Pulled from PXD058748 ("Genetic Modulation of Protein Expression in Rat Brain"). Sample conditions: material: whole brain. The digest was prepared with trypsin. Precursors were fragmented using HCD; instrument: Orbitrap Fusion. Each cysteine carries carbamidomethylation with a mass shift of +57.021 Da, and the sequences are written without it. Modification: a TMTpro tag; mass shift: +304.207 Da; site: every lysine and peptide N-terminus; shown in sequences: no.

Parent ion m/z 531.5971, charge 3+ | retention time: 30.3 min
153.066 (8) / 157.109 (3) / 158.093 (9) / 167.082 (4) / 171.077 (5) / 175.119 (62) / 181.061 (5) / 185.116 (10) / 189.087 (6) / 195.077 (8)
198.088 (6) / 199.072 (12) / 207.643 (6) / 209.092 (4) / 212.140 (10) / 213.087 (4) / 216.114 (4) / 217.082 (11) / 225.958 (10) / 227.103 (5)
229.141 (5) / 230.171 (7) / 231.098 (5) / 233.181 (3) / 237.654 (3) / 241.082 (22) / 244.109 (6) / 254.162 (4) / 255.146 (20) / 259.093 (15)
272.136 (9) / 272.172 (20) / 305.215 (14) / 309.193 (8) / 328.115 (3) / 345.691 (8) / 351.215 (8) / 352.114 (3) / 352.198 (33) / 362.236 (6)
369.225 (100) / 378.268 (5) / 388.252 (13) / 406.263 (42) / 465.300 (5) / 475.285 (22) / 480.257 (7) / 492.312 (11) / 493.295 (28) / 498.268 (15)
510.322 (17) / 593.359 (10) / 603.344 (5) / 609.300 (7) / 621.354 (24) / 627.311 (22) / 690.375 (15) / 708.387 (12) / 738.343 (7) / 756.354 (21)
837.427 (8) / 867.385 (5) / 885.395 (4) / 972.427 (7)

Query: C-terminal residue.
The residue is arginine (R).

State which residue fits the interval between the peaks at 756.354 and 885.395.
Gap: 129.041 | Match: glutamate (E) | Residue mass: 129.043

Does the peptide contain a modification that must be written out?
None.

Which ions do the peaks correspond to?
175.119 -> y1 +R, 272.172 -> y2 +P, 369.225 -> y3 +P, 185.116 -> y3(2+), 498.268 -> y4 +E, 627.311 -> y5 +E, 756.354 -> y6 +E, 885.395 -> y7 +E, 972.427 -> y8 +S, 406.263 -> b1 +T, 493.295 -> b2 +S, 621.354 -> b3 +Q, 708.387 -> b4 +S, 837.427 -> b5 +E, 157.109 -> y1-18, 158.093 -> y1-17, 254.162 -> y2-18, 255.146 -> y2-17, 351.215 -> y3-18, 352.198 -> y3-17, 480.257 -> y4-18, 609.300 -> y5-18, 738.343 -> y6-18, 867.385 -> y7-18, 475.285 -> b2-18, 603.344 -> b3-18, 690.375 -> b4-18, 378.268 -> a1, 465.300 -> a2, 593.359 -> a3, 189.087 -> internal SE-28, 199.072 -> internal SE-18, 209.092 -> internal EP-18, 217.082 -> internal SE, 227.103 -> internal EP, 231.098 -> internal EE-28, 241.082 -> internal EE-18, 259.093 -> internal EE, 305.215 -> whole tag

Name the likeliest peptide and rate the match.
1. TSQSEEEEPPR, 99%

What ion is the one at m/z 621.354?
Ion: b3. m/z: 621.354. Corresponds to the first 3 residues (TSQ), charge 1+.

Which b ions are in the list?
b1, b2, b3, b4 and b5.